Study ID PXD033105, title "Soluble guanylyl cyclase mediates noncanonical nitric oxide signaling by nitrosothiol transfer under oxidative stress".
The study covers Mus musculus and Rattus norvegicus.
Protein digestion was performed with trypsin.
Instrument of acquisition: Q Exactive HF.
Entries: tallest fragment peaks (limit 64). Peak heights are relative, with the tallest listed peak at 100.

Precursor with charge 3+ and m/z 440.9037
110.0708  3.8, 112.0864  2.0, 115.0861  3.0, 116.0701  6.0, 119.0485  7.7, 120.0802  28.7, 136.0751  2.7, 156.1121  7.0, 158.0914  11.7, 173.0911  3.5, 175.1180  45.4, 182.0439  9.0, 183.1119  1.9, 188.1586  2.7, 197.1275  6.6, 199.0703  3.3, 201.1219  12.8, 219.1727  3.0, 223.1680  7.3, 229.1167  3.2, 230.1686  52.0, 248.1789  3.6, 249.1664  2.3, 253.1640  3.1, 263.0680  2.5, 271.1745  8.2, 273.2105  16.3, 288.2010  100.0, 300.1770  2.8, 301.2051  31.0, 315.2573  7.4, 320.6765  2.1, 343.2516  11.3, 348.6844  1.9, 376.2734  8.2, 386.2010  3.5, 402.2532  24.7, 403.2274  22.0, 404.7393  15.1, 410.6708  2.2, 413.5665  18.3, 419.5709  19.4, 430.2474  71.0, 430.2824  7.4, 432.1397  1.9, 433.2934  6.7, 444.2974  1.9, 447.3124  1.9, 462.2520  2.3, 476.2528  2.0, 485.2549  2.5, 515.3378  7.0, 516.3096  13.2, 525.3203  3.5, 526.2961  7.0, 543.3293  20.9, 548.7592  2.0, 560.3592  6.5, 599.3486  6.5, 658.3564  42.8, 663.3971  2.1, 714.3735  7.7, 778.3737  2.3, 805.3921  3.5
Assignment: (tmt)-AEIDM(ox)LDIR (0.99)
Explained intensity: 71%
Bonds covered: 8 of 8
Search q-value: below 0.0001
Residues whose order the peaks leave open: none
Assignments:
110.0708  3.8 = n/a, 112.0864  2.0 = immonium R-NH3, 115.0861  3.0 = n/a, 116.0701  6.0 = n/a, 119.0485  7.7 = n/a, 120.0802  28.7 = n/a, 136.0751  2.7 = n/a, 156.1121  7.0 = n/a, 158.0914  11.7 = y1-NH3, 173.0911  3.5 = n/a, 175.1180  45.4 = y1, 182.0439  9.0 = n/a, 183.1119  1.9 = n/a, 188.1586  2.7 = n/a, 197.1275  6.6 = n/a, 199.0703  3.3 = n/a, 201.1219  12.8 = int. ID-CO, 219.1727  3.0 = n/a, 223.1680  7.3 = n/a, 229.1167  3.2 = int. ID, 230.1686  52.0 = whole tag, 248.1789  3.6 = n/a, 249.1664  2.3 = n/a, 253.1640  3.1 = n/a, 263.0680  2.5 = int. DM(ox), 271.1745  8.2 = y2-NH3, 273.2105  16.3 = a1, 288.2010  100.0 = y2, 300.1770  2.8 = n/a, 301.2051  31.0 = b1, 315.2573  7.4 = n/a, 320.6765  2.1 = n/a, 343.2516  11.3 = n/a, 348.6844  1.9 = n/a, 376.2734  8.2 = n/a, 386.2010  3.5 = y3-NH3, 402.2532  24.7 = a2, 403.2274  22.0 = y3, 404.7393  15.1 = n/a, 410.6708  2.2 = n/a, 413.5665  18.3 = n/a, 419.5709  19.4 = p-CH4SO^3, 430.2474  71.0 = b2, 430.2824  7.4 = n/a, 432.1397  1.9 = n/a, 433.2934  6.7 = n/a, 444.2974  1.9 = n/a, 447.3124  1.9 = n/a, 462.2520  2.3 = n/a, 476.2528  2.0 = n/a, 485.2549  2.5 = n/a, 515.3378  7.0 = a3, 516.3096  13.2 = y4, 525.3203  3.5 = b3-H2O, 526.2961  7.0 = n/a, 543.3293  20.9 = b3, 548.7592  2.0 = n/a, 560.3592  6.5 = n/a, 599.3486  6.5 = y5-CH4SO, 658.3564  42.8 = b4, 663.3971  2.1 = n/a, 714.3735  7.7 = y6-CH4SO, 778.3737  2.3 = y6, 805.3921  3.5 = b5